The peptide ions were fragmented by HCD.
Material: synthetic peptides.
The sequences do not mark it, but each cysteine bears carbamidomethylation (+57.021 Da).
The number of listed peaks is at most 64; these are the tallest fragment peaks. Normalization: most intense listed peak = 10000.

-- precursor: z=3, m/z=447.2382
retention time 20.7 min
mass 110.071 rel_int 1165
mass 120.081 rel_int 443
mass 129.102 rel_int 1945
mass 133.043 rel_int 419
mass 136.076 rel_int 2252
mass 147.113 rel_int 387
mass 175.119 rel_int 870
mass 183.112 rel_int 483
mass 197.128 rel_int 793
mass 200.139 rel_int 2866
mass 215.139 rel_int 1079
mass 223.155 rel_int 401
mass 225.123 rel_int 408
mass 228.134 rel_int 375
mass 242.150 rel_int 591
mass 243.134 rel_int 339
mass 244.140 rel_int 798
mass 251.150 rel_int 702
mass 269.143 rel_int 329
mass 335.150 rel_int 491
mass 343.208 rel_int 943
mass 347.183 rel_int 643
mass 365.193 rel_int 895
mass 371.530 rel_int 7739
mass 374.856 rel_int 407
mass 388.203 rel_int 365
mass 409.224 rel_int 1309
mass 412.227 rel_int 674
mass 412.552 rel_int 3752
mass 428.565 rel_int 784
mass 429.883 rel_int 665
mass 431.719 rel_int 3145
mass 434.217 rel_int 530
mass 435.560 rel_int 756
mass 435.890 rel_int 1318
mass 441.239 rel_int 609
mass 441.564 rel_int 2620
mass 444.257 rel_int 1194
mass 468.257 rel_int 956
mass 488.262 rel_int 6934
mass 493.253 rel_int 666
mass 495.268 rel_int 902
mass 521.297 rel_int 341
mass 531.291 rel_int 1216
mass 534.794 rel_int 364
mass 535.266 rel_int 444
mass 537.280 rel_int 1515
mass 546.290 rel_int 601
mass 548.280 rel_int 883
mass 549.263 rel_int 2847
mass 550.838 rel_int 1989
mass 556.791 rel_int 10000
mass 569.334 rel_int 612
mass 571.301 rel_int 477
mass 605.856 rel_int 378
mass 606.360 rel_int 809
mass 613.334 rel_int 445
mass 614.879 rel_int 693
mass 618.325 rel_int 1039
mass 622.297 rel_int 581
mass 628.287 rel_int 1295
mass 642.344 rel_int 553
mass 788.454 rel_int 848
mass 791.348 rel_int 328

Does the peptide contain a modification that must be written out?
No, none.

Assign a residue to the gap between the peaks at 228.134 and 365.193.
That is a gap of 137.059, so it matches histidine (H) (residue mass 137.059).

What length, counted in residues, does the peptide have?
Length: 11 residues.

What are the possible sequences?
NLHLSGNRICR (99%)

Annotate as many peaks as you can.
{"110.071": "Imm-H", "133.043": "Imm-C(cam)", "175.119": "y1", "200.139": "a2", "228.134": "b2", "335.150": "y2", "347.183": "b3-H2O", "365.193": "b3", "371.530": "y9^3", "388.203": "y6^2", "409.224": "y10^3", "431.719": "y7^2", "441.239": "parent-H2O^3", "441.564": "parent-NH3^3", "488.262": "y8^2", "548.280": "b5-NH3", "556.791": "y9^2", "613.334": "y10^2"}